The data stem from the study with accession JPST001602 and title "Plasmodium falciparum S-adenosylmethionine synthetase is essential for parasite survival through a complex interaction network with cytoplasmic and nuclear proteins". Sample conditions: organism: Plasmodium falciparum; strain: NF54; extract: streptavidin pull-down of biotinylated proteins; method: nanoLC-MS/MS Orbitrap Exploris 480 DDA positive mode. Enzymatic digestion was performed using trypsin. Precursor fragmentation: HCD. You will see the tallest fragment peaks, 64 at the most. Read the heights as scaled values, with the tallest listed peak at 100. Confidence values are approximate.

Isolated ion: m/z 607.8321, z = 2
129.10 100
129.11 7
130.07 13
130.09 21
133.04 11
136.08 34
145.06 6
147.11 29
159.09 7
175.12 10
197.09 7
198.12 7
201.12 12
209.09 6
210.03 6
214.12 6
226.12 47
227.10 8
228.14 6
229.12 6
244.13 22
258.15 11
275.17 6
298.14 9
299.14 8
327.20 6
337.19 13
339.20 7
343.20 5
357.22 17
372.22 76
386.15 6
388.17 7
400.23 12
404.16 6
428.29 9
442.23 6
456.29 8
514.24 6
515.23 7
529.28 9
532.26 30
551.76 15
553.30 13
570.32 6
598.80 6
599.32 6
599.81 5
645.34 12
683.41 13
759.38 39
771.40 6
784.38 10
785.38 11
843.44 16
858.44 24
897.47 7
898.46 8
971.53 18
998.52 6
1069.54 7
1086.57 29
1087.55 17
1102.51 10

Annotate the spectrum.
129.10	y(1)-H2O
130.09	y(1)-NH3
133.04	imm(C(cam))
147.11	y(1)
201.12	int(DL-CO)
214.12	int(VN)
226.12	b(2)-H2O
227.10	b(2)-NH3
228.14	int(NI)
229.12	int(DL)
244.13	b(2)
258.15	y(2)-NH3
275.17	y(2)
327.20	int(LVN)
339.20	b(3)-H2O
357.22	b(3)
372.22	y(3)
386.15	int(C(cam)PQ)
388.17	int(NIC(cam))
428.29	a(4)
456.29	b(4)
514.24	y(4)-H2O
515.23	y(4)-NH3
532.26	y(4)
553.30	b(5)-NH3
570.32	b(5)
599.32	p-NH3++
645.34	y(5)
683.41	b(6)
759.38	y(6)
843.44	b(7)
858.44	y(7)
971.53	y(8)
1069.54	y(9)-NH3
1086.57	y(9)

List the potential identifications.
KDLVNIC(cam)PQK (99%)

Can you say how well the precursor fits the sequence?
+0.6 ppm, based on a calculated m/z of 607.8317.